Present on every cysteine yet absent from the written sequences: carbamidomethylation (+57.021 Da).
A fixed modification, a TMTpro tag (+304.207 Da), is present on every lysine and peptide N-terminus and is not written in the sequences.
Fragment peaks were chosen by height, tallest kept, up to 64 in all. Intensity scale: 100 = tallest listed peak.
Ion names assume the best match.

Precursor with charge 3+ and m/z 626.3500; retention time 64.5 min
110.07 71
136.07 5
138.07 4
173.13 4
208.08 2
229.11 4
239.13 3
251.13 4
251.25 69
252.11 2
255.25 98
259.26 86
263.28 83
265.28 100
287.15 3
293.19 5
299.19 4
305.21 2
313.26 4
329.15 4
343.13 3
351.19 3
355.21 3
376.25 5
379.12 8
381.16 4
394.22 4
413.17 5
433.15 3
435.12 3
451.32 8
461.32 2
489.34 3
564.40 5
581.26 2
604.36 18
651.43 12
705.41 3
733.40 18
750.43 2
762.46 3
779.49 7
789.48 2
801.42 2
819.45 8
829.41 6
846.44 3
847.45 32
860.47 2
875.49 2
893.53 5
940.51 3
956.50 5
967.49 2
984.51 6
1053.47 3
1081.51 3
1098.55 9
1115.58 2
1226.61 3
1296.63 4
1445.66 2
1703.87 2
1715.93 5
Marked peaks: y1 +K at 451.32, y2 +L at 564.40, y3 +S at 651.43, y4 +Q at 779.49, y5 +N at 893.53, b1 +A at 376.25, b2 +L at 489.34, b3 +D at 604.36, b4 +E at 733.40, b5 +N at 847.45, b6 +H at 984.51, b7 +N at 1098.55, b8 +Q at 1226.61, y4-NH3 at 762.46, b6-NH3 at 967.49, b7-NH3 at 1081.51, a4 at 705.41, a5 at 819.45, H immonium at 110.07, cleaved tag at 305.21
Call: ALDENHNQSLK
Match confidence: 0.99
Alternative assignments: nothing close
Modified residues: only the fixed ones; Molecular formula: C68[13C]14H135N19[15N]4O26; Monoisotopic mass: 1876.0300 Da; Matched intensity: 28%; Bond coverage: 10 of 10; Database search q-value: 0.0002; Observed mass: 1876.028 Da

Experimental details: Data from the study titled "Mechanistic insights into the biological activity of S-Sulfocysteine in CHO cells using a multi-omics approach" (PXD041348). In terms of species, the sample is from Cricetulus griseus. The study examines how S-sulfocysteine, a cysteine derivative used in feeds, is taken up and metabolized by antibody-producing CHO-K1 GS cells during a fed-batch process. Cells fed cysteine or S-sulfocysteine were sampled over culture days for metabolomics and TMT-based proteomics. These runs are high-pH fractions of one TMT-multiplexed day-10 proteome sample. Protease used: trypsin. Instrument: timsTOF Pro.